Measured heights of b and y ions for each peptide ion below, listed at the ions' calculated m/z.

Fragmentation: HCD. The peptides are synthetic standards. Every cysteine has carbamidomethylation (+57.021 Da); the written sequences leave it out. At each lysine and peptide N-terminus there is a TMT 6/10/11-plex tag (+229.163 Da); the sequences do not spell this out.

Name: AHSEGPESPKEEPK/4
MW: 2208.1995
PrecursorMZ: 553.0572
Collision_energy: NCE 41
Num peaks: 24
219.637 42 b2^2+
237.168 9 y2^2+
263.153 34 b3^2+
301.207 46 b1
327.674 8 b4^2+
356.185 35 b5^2+
376.276 21 y1
395.913 3 y6^3+
404.711 13 b6^2+
438.266 67 b2
469.232 6 b7^2+
473.328 95 y2
512.748 4 b8^2+
525.298 25 b3
544.839 12 y5^2+
593.366 100 y6^2+
602.371 7 y3
636.882 56 y7^2+
654.341 30 b4
701.403 20 y8^2+
711.362 43 b5
731.414 13 y4
749.930 15 y9^2+
778.440 16 y10^2+

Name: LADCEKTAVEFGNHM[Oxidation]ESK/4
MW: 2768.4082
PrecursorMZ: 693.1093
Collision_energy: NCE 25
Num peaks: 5
592.350 25 y3
689.349 100 b4
726.696 25 b15^3+
788.426 25 b10^2+
947.493 25 b13^2+

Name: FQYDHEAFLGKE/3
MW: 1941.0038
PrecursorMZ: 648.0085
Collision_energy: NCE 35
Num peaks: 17
338.216 1 y4^2+
377.239 6 b1
460.727 83 b5^2+
505.297 21 b2
525.248 100 b6^2+
560.767 70 b7^2+
562.340 83 y3
580.319 2 y8^2+
634.301 8 b8^2+
668.361 8 b3
675.424 46 y4
783.387 66 b4
822.492 26 y5
893.529 22 y6
920.446 4 b5
1022.572 6 y7
1049.489 1 b6

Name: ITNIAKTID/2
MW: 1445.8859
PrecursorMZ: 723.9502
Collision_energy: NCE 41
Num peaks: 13
343.254 65 b1
444.302 35 b2
550.366 48 b6^2+
558.345 100 b3
600.889 42 b7^2+
657.431 16 b8^2+
671.429 66 b4
705.434 40 y4
742.466 56 b5
776.472 47 y5
889.556 17 y6
1003.599 16 y7
1104.646 42 y8